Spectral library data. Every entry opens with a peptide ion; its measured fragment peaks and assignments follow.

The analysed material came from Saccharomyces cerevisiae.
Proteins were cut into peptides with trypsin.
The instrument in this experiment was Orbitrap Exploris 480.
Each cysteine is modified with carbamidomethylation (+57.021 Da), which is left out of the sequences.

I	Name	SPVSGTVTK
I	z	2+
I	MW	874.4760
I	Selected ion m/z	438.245
- 102.056 / 5
- 112.087 / 7
- 129.102 / 33 y1-H2O
- 130.086 / 14 y1-NH3
- 139.087 / 6
- 147.113 / 25 y1
- 147.364 / 5
- 157.097 / 59 a2
- 167.081 / 8 b2-H2O
- 169.133 / 25 internal-PV-CO
- 173.128 / 5
- 175.119 / 15
- 185.092 / 36 b2
- 187.108 / 9 internal-VS
- 193.885 / 5
- 195.077 / 9
- 197.129 / 12 internal-PV
- 199.072 / 5
- 212.138 / 6
- 248.160 / 23 y2
- 254.160 / 8
- 255.143 / 7
- 258.461 / 5
- 266.151 / 9 b3-H2O
- 272.172 / 16
- 284.161 / 13 b3
- 324.168 / 13
- 327.167 / 9
- 345.177 / 11 internal-VSGT
- 352.163 / 6
- 364.656 / 10
- 365.156 / 39
- 369.187 / 52
- 394.731 / 33 y8++
- 397.157 / 8
- 406.168 / 5
- 408.237 / 22
- 420.233 / 11
- 421.223 / 7
- 429.164 / 6
- 429.227 / 34
- 505.296 / 16 y5
- 511.249 / 8 b6-H2O
- 529.262 / 25 b6
- 559.827 / 5
- 569.307 / 5
- 574.313 / 10 y6-H2O
- 592.329 / 100 y6
- 597.304 / 8
- 642.346 / 10
- 673.390 / 5 y7-H2O
- 691.396 / 67 y7
- 711.355 / 7
- 729.374 / 6 b8
//
P(correct): 0.99

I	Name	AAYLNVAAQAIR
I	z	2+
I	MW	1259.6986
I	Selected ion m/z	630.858
- 101.071 / 3 imm Q
- 102.055 / 4
- 115.087 / 4 a2
- 116.070 / 3
- 136.076 / 59 imm Y
- 143.082 / 5 b2
- 153.102 / 3
- 171.113 / 43
- 175.119 / 23 y1
- 181.097 / 27
- 199.108 / 30
- 201.124 / 4
- 203.102 / 7
- 228.133 / 4
- 231.098 / 12
- 249.160 / 8
- 261.123 / 5
- 277.154 / 4
- 287.136 / 2
- 304.162 / 18
- 306.145 / 21 b3
- 310.140 / 30
- 328.150 / 34
- 330.165 / 5
- 359.238 / 4 y3
- 391.197 / 3 internal-YLN
- 399.226 / 9
- 427.218 / 7
- 433.202 / 6
- 487.300 / 5 y4
- 488.249 / 4
- 516.251 / 3
- 546.289 / 12
- 558.336 / 17 y5
- 621.822 / 4
- 659.373 / 7
- 728.442 / 25 y7
- 746.404 / 18
- 747.407 / 23
- 815.426 / 3
- 816.425 / 4
- 825.462 / 4 y8-NH3
- 827.437 / 3
- 833.436 / 54
- 834.438 / 98
- 842.484 / 62 y8
- 853.448 / 3
- 891.433 / 3
- 915.497 / 3
- 932.505 / 28
- 933.507 / 64
- 938.527 / 3
- 955.568 / 25 y9
- 1043.537 / 2
- 1044.539 / 11
- 1061.548 / 25
- 1062.549 / 92
- 1063.538 / 6
- 1118.620 / 6
- 1119.587 / 4
- 1145.585 / 10
- 1162.591 / 16
- 1163.597 / 100
- 1173.578 / 11
//
P(correct): 0.99

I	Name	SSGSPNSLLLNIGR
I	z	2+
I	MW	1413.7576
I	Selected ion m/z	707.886
- 101.071 / 11
- 105.070 / 11
- 107.049 / 12
- 120.081 / 12
- 129.102 / 33
- 133.101 / 19
- 136.076 / 20
- 141.025 / 10
- 145.097 / 12
- 147.114 / 14
- 153.428 / 12
- 157.099 / 18
- 169.100 / 11
- 175.119 / 16 y1
- 183.512 / 10
- 201.123 / 10
- 212.103 / 16
- 214.083 / 14 b3-H2O
- 230.114 / 11
- 246.780 / 10
- 258.107 / 10
- 273.027 / 11
- 288.246 / 10
- 294.182 / 39
- 301.111 / 14 b4-H2O
- 396.227 / 11
- 414.238 / 17
- 455.740 / 15
- 459.267 / 23 y4
- 473.987 / 13
- 540.316 / 11 y10-NH3++
- 548.829 / 31 y10++
- 551.325 / 24
- 572.354 / 40 y5
- 615.291 / 13
- 685.437 / 37 y6
- 689.390 / 12
- 715.891 / 11
- 728.375 / 23
- 743.462 / 14
- 745.409 / 17
- 798.514 / 29 y7
- 884.462 / 43
- 885.555 / 35 y8
- 999.584 / 29 y9
- 1013.500 / 24
- 1096.644 / 100 y10
- 1240.729 / 15
- 1431.897 / 12
//
P(correct): 0.99

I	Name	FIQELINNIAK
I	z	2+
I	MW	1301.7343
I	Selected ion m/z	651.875
- 101.071 / 24 imm Q
- 120.081 / 67 imm F
- 129.102 / 7 y1-H2O
- 130.086 / 5 y1-NH3
- 131.118 / 2
- 147.113 / 9 y1
- 195.077 / 2
- 199.182 / 3
- 200.139 / 2 y2-H2O
- 213.088 / 2
- 218.150 / 16 y2
- 228.135 / 4 internal-IN
- 229.093 / 9 internal-NN
- 230.114 / 5 internal-QE-CO
- 233.165 / 100 a2
- 240.098 / 5 internal-QE-H2O
- 241.082 / 4
- 242.151 / 5 internal-IQ
- 243.135 / 3 internal-EL
- 258.108 / 16 internal-QE
- 261.160 / 19 b2
- 325.152 / 2
- 331.234 / 6 y3
- 342.177 / 17 internal-INN
- 353.183 / 3 internal-IQE-H2O
- 354.167 / 6
- 371.192 / 13 internal-IQE
- 389.218 / 12 b3
- 413.214 / 3 internal-NNIA
- 427.267 / 4 y4-H2O
- 428.251 / 2 y4-NH3
- 439.255 / 4
- 445.277 / 10 y4
- 455.263 / 8 internal-LINN
- 467.252 / 4
- 512.793 / 33 y9-H2O++
- 518.261 / 8 b4
- 542.295 / 5 y5-NH3
- 559.319 / 38 y5
- 568.345 / 4
- 570.285 / 3
- 580.306 / 3
- 584.307 / 5
- 655.370 / 2
- 672.403 / 39 y6
- 683.371 / 2
- 694.351 / 9
- 695.334 / 8
- 697.394 / 3
- 712.367 / 3
- 768.449 / 2
- 785.488 / 34 y7
- 807.431 / 4
- 808.418 / 9
- 825.443 / 3
- 878.478 / 3
- 896.512 / 7 y8-H2O
- 914.531 / 41 y8
- 1007.539 / 3
- 1008.529 / 3
- 1024.584 / 8 y9-H2O
- 1025.562 / 29 y9-NH3
- 1025.818 / 2
- 1042.588 / 41 y9
//
P(correct): 0.99

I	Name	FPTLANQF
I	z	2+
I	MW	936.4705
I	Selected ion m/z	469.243
- 101.071 / 18 imm Q
- 102.055 / 6
- 103.039 / 19
- 110.072 / 6
- 114.091 / 57
- 120.081 / 100 imm F
- 129.103 / 11
- 131.070 / 8
- 133.086 / 22
- 135.982 / 6
- 136.076 / 25
- 166.086 / 38 y1
- 175.119 / 12
- 177.113 / 8
- 181.097 / 8
- 185.129 / 7
- 186.088 / 9
- 187.144 / 6
- 193.066 / 11
- 199.108 / 9
- 217.134 / 12 a2
- 227.175 / 7
- 228.161 / 14
- 231.114 / 12
- 245.130 / 8 b2
- 260.087 / 6
- 277.118 / 16 y2-NH3
- 294.145 / 10 y2
- 294.183 / 6 internal-PTL-H2O
- 312.189 / 11 internal-PTL
- 321.114 / 7
- 322.247 / 6
- 328.125 / 6
- 328.168 / 9 b3-H2O
- 340.259 / 9
- 341.244 / 10
- 346.176 / 19 b3
- 355.679 / 34
- 356.127 / 6
- 370.247 / 9
- 375.234 / 8
- 383.231 / 11 internal-PTLA
- 396.802 / 20
- 399.161 / 6
- 429.215 / 13
- 431.266 / 8 a4
- 436.316 / 7
- 441.250 / 9 b4-H2O
- 441.320 / 23
- 459.261 / 18 b4
- 502.304 / 10 a5
- 530.295 / 15 b5
- 549.405 / 17
- 579.326 / 17
- 613.301 / 6
- 629.316 / 6
- 637.379 / 9
- 644.349 / 6
- 661.367 / 16
- 673.352 / 8
- 717.382 / 10
- 760.399 / 6
- 761.396 / 15
- 805.422 / 10
//
P(correct): 0.99